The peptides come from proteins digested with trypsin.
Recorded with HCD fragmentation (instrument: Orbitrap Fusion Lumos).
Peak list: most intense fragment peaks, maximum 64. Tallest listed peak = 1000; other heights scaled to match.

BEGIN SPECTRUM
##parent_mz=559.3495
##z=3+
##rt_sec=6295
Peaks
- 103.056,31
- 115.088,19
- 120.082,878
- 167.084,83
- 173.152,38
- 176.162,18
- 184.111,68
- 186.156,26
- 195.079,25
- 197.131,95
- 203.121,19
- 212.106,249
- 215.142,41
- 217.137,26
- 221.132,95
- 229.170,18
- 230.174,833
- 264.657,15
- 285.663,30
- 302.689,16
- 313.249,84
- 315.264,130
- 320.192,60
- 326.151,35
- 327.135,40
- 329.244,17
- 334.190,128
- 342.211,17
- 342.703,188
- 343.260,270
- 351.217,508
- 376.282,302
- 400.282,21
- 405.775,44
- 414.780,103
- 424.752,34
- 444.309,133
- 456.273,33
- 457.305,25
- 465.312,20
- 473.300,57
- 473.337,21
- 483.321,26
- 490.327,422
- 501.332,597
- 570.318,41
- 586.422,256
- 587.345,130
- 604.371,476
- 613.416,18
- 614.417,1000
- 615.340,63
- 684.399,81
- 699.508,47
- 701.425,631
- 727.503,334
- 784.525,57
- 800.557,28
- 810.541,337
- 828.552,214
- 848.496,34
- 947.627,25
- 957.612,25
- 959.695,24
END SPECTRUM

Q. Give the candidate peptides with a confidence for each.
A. [+229.1629]-ITGLITFPNNK[+229.1629] - 99%

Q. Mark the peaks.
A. imm. F at 120.082, internal PN-CO at 184.111, internal IT-H2O at 197.131, internal PN at 212.106, internal IT at 215.142, intact tag at 230.174, y3++ at 302.689, a1 at 315.264, internal PNN at 326.151, y4-NH3++ at 342.703, b1 at 343.260, y4++ at 351.217, y1 at 376.282, y5++ at 424.752, b2 at 444.309, y2-NH3 at 473.300, a3 at 473.337, b3-H2O at 483.321, y2 at 490.327, b3 at 501.332, a4 at 586.422, y3-NH3 at 587.345, y3 at 604.371, b4 at 614.417, y4-NH3 at 684.399, a5 at 699.508, y4 at 701.425, b5 at 727.503, a6 at 800.557, b6-H2O at 810.541, b6 at 828.552, y5 at 848.496, b7-H2O at 957.612